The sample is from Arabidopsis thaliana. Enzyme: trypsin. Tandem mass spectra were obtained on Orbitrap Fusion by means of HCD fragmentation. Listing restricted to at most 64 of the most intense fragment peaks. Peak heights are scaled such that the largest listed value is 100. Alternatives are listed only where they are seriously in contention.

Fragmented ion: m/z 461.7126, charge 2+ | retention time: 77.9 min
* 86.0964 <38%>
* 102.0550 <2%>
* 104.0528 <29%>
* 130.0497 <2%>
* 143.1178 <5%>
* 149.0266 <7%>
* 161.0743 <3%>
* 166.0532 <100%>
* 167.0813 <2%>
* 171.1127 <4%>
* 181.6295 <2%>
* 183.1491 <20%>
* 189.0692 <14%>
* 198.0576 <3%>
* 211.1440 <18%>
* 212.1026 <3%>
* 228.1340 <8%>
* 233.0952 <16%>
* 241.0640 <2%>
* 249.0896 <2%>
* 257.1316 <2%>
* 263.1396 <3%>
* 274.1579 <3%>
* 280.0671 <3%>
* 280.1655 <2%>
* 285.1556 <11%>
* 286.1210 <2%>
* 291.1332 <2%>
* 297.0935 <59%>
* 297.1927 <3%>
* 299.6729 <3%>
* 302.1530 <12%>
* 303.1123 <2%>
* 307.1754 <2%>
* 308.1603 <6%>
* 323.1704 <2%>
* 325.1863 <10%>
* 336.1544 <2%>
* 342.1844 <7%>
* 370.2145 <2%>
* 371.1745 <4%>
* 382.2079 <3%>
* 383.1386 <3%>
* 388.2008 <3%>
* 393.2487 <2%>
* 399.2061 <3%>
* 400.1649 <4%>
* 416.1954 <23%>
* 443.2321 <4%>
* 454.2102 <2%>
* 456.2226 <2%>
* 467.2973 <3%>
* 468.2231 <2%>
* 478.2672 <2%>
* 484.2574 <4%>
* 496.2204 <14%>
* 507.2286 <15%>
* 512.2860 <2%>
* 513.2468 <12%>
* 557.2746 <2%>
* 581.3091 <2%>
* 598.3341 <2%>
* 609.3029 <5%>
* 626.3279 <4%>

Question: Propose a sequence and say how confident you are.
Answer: MGINPIMM(+15.99)
Conf.: 99%
Close rivals: none

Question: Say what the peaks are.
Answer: 86.0964 -> immonium L/I, 102.0550 -> y1-64, 104.0528 -> immonium M, 143.1178 -> internal GI-28, 161.0743 -> a2, 166.0532 -> y1, 171.1127 -> internal GI, 183.1491 -> internal PI-28, 189.0692 -> b2, 211.1440 -> internal PI, 212.1026 -> internal NP, 228.1340 -> internal IN, 233.0952 -> y2-64, 274.1579 -> a3, 285.1556 -> internal GIN, 297.0935 -> y2, 302.1530 -> b3, 325.1863 -> internal INP, 342.1844 -> internal PIM, 382.2079 -> internal GINP, 388.2008 -> a4, 416.1954 -> b4, 443.2321 -> y4-64, 496.2204 -> b5-17, 507.2286 -> y4, 513.2468 -> b5, 557.2746 -> y5-64, 598.3341 -> a6, 609.3029 -> b6-17, 626.3279 -> b6

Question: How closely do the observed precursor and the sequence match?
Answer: With a calculated m/z of 461.7134, the error comes to -1.7 ppm.

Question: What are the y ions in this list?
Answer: y1, y2 and y4.